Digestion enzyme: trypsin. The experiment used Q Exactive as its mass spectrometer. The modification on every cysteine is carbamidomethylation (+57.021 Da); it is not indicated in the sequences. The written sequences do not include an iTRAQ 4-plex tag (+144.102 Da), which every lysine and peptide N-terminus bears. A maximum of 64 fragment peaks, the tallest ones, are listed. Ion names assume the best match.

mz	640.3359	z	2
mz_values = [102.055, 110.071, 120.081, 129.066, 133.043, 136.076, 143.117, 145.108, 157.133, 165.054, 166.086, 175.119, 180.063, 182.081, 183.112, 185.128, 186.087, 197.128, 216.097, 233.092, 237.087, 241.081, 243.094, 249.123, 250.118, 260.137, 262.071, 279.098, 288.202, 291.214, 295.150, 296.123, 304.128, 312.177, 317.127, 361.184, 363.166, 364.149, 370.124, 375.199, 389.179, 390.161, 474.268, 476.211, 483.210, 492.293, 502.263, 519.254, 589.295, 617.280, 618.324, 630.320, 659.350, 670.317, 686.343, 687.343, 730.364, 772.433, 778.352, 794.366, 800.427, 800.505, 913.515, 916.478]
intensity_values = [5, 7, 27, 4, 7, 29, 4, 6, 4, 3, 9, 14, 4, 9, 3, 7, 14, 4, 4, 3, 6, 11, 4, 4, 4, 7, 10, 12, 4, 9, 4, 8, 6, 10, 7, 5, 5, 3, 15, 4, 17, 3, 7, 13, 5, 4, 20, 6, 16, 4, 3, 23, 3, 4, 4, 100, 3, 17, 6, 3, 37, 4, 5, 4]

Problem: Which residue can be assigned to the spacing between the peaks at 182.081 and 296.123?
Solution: For a gap of 114.042, the match is asparagine (N), with residue mass 114.043.

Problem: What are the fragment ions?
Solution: 182.081 -> y1 +Y, 296.123 -> y2 +N, 260.137 -> b1 +D, 389.179 -> b2 +E, 502.263 -> b3 +L, 630.320 -> b4 +Q, 687.343 -> b5 +G, 800.427 -> b6 +I, 913.515 -> b7 +L, 279.098 -> y2-NH3, 670.317 -> b5-NH3, 361.184 -> a2, 474.268 -> a3, 659.350 -> a5, 772.433 -> a6, 157.133 -> LA-CO internal, 185.128 -> LA internal, 186.087 -> QG internal, 102.055 -> E immonium, 136.076 -> Y immonium, 145.108 -> whole tag

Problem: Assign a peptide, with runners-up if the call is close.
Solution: DELQGILANY
ID confidence: 99%
Competing matches: -

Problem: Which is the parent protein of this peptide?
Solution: Predicted gene 8122 (Gm8122, L7N2C7), residues 90 to 99; the same sequence is also encoded elsewhere (other genes: 10).